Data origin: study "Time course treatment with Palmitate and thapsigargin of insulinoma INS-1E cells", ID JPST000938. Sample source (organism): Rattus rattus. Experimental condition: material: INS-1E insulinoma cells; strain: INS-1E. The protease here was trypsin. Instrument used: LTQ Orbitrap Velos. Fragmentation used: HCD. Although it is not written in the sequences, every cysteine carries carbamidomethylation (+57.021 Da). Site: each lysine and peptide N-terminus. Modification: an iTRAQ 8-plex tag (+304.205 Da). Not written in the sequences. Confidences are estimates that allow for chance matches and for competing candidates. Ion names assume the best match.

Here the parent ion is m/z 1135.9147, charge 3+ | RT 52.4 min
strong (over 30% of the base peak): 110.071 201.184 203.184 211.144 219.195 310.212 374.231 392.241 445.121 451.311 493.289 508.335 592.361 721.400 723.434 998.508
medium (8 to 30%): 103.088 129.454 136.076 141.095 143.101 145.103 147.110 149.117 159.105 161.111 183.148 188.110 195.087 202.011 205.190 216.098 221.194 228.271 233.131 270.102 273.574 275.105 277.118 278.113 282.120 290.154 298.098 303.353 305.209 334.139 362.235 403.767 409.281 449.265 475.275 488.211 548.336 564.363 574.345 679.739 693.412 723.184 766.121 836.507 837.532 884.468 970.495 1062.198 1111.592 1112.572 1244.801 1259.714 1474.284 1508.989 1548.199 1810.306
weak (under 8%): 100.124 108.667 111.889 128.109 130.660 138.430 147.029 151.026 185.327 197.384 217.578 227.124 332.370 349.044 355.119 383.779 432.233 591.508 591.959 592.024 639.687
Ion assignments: 110.071 is immonium H | 136.076 is immonium Y | 282.120 is internal HGS | 305.209 is whole tag | 310.212 is internal PLV | 334.139 is internal FEG | 355.119 is internal CHG | 392.241 is b1+ | 409.281 is internal PLVV | 451.311 is y1+ | 475.275 is b2-H2O+ | 493.289 is b2+ | 508.335 is y2+ | 564.363 is a3+ | 574.345 is b3-H2O+ | 592.361 is b3+ | 693.412 is a4+ | 721.400 is b4+ | 723.434 is y4+ | 836.507 is y5+ | 884.468 is b5+ | 998.508 is b6+ | 1111.592 is b7+ | 1244.801 is y9+
Best candidate: STVEYNIFEGM(+15.99)ECHGSPLVVISQGK
How sure: 99%
Formula: C135[13C]14H237N37[15N]2O47S2; Calculated monoisotopic mass: 3404.7206 Da; Precursor error: +0.5 ppm; Cleavages seen: 12 of 24; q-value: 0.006; Source protein: Dihydropyrimidinase-related protein 1 (Crmp1, Q62950); Residues: 427-451; Precursor neutral mass: 3404.722 Da